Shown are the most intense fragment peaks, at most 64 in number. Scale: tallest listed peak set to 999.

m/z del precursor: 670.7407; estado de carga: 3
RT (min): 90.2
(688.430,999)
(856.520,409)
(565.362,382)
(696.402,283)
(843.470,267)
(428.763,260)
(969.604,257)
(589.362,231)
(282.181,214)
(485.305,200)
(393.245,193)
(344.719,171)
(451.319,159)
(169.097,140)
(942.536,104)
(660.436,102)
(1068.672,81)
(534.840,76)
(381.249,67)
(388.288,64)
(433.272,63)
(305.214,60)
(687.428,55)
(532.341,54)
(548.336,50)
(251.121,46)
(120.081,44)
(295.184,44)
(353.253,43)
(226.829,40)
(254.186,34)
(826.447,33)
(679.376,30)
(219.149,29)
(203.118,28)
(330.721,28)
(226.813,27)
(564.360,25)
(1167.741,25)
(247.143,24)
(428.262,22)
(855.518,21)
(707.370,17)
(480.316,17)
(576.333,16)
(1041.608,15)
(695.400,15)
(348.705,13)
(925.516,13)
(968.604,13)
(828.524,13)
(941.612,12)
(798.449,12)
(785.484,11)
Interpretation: (+304.21)-QVGVPALVVFMNK(+304.21), firm
Calculated monoisotopic mass: 2009.1993 Da; Precursor error: +0.5 ppm; Share of listed intensity explained: 74%; Bonds covered: 12 of 12; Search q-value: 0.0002; Protein's organism: Bdellovibrio bacteriovorus; Observed mass: 2009.200 Da
Fragment annotation:
- F immonium, 120.081
- internal-PA, 169.097
- internal-VF-CO, 219.149
- internal-VF, 247.143
- internal-PAL, 282.181
- cleaved tag, 305.214
- y3²⁺, 348.705
- internal-VPAL, 381.249
- b1, 433.272
- y1, 451.319
- internal-PALVV, 480.316
- b2, 532.341
- y2-NH3, 548.336
- y2, 565.362
- b3, 589.362
- a4, 660.436
- y3-NH3, 679.376
- b4, 688.430
- y3, 696.402
- b5, 785.484
- y4-NH3, 826.447
- a6, 828.524
- y4, 843.470
- b6, 856.520
- y5-NH3, 925.516
- a7, 941.612
- y5, 942.536
- b7, 969.604
- y6, 1041.608
- b8, 1068.672
- b9, 1167.741

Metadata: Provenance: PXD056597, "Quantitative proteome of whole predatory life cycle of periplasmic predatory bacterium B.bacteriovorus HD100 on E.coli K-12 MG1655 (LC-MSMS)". Source organism: Bdellovibrio bacteriovorus HD100. Conditions of this sample: strain: HD100 and K-12 MG1655; material: cell pellet; genotype: wild type; medium: Ca/HEPES buffer. Digestion protease: trypsin. Data acquired on Orbitrap Fusion Lumos.